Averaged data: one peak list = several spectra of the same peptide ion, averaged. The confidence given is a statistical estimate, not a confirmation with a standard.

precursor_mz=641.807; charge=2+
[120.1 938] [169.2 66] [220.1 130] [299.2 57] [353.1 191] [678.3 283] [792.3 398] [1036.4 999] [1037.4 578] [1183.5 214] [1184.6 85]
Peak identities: 1036.4 -> y8; 120.1 -> imm(F); 1037.4 -> y8 isotope; 792.3 -> y6; 678.3 -> y5; 1183.5 -> y9; 1184.6 -> y9 isotope
Peptide: VFEDNFVQER
Reliability: probable
Modified residues: none; Calculated mass: 1281.5990 Da; Matched intensity: 89%; Backbone bonds with an ion: 4 of 9

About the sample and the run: Sampled organism(s): Zea mays. Frag. method: HCD. The fragment scans are low resolution (about ±0.5 m/z).